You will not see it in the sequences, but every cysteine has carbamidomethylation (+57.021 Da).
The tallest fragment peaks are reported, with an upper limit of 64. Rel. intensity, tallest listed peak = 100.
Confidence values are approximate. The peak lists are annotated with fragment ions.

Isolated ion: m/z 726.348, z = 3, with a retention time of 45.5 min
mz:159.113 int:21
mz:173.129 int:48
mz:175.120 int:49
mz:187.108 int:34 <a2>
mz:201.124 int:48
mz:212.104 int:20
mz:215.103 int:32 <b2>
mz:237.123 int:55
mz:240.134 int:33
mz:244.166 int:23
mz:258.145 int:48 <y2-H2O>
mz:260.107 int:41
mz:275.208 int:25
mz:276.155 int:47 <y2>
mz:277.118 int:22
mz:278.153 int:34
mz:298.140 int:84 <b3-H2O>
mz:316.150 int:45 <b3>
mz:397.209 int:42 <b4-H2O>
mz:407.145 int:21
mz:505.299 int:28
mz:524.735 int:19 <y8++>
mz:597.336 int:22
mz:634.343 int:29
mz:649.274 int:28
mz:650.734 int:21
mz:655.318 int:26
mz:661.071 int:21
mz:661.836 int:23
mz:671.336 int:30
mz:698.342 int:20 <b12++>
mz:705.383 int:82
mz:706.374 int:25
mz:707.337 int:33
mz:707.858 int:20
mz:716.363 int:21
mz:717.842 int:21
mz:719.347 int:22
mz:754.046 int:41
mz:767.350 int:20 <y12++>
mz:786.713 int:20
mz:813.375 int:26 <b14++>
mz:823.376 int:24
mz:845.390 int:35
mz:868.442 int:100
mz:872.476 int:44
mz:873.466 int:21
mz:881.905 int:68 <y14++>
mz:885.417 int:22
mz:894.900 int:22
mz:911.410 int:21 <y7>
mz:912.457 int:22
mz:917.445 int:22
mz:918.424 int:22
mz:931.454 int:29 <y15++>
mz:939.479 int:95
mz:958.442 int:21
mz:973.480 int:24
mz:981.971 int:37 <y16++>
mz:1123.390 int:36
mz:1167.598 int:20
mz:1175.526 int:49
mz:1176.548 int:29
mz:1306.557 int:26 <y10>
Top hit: (+27.99)-SVTVTQKVEEHEETFEEK
Confidence: 50%
Alternative assignments: S(+27.99)VTVTQKVEEHEETFEEK 35%
Neutral mass: 2176.022 Da

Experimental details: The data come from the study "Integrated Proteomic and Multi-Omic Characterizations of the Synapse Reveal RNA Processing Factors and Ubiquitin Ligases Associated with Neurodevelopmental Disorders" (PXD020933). Species in the dataset: Homo sapiens and Mus musculus. Sample details: strain: hiPSC-derived induced neurons; material: induced neurons; time: 3 weeks; extract: postsynaptic density fraction. Protein digestion was performed with trypsin. Acquisition: HCD on Q Exactive.